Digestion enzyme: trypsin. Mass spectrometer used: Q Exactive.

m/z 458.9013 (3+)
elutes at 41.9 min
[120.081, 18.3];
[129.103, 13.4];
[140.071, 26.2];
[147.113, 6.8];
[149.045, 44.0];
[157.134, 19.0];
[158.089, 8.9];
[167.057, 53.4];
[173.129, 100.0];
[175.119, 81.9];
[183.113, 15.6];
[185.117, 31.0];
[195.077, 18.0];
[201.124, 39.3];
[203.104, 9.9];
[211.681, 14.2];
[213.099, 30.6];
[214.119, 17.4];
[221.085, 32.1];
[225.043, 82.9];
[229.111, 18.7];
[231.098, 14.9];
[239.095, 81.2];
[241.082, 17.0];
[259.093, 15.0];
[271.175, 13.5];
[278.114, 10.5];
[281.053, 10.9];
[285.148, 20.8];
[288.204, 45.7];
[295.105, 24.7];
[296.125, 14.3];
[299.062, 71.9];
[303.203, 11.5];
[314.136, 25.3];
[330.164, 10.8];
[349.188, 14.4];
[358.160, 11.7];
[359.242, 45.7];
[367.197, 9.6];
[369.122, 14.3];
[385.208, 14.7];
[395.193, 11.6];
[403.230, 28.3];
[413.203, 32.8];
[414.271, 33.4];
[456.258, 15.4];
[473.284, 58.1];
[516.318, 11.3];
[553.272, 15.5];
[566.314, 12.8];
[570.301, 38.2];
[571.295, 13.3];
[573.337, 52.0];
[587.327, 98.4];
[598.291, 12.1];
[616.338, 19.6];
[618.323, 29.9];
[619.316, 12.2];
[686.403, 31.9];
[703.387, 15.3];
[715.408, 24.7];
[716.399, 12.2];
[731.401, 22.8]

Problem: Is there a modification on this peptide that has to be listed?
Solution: No, nothing to report.

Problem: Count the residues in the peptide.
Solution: 12 amino acid residues.

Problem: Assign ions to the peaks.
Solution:
175.119 → y1
288.204 → y2
359.242 → y3
473.284 → y4
587.327 → y5
686.403 → y6
231.098 → b2
271.175 → y2-NH3
456.258 → y4-NH3
570.301 → y5-NH3
314.136 → b3-H2O
413.203 → b4-H2O
203.104 → a2
330.164 → internal TVE
358.160 → internal VEE

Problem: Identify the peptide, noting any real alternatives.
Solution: ETTVEEVNNAIR
Certainty: 0.99

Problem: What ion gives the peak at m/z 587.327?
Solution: Peak at m/z 587.327, assigned y5: the last 5 residues (NNAIR), charge 1+.